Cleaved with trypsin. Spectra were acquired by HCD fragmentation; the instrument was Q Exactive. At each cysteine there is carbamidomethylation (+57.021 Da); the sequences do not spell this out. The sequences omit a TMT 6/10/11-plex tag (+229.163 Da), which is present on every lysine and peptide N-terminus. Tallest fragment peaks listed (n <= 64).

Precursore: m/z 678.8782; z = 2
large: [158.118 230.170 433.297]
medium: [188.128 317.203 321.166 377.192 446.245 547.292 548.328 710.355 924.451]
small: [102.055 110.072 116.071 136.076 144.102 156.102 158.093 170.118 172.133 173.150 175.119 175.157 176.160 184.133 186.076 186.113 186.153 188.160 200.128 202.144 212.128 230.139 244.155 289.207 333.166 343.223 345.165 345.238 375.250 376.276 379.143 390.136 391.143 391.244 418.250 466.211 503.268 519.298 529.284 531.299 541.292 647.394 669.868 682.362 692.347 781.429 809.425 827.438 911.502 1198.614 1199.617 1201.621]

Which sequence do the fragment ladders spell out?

The precursor ion (m/z 678.8782, charge 2+) has a neutral mass of 1355.742 Da.

Reading from the C-terminal end, the y series starts at water plus a proton (19.018):
y1 376.276: +357.258 = K(+229.16)
y2 433.297: +57.021 = G
y3 548.328: +115.031 = maybe D
y4 647.394: +99.066 = V
y6 911.502: +264.108 = a gap, perhaps T + Y
Interval from the last y ion to the full peptide (MH+): 445.25 = a gap, perhaps D + T, or E + S, after taking off the terminal +229.16

b series, reading in from the N-terminus, initial value a proton (1.007):
b1 317.203: +316.196 = S with the terminal +229.16
b2 446.245: +129.042 = E
b3 547.292: +101.047 = T
b4 710.355: +163.063 = Y
b5 809.425: +99.070 = V
b6 924.451: +115.026 = maybe D
From the final b ion to the full peptide (MH+, water subtracted): 414.29 = a gap, perhaps G + K(+229.16)

So far the sequence reads SETYV<115.026>GK, with masses in place of the unread parts.

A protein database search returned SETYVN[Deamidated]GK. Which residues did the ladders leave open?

The gap of 115.026 is N[Deamidated], calculated 115.027.
Peptide mass: 1355.734 Da (calculated).

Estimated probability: 99%
Peak annotations: {"376.28": "y1", "433.30": "y2", "548.33": "y3", "647.39": "y4", "911.50": "y6", "317.20": "b1", "446.25": "b2", "547.29": "b3", "710.36": "b4", "809.43": "b5", "924.45": "b6", "531.30": "y3-NH3", "529.28": "b3-H2O", "692.35": "b4-H2O", "289.21": "a1", "418.25": "a2", "519.30": "a3", "682.36": "a4", "781.43": "a5", "669.87": "p-H2O(2+)", "102.06": "Imm-E", "136.08": "Imm-Y", "230.17": "tag ion"}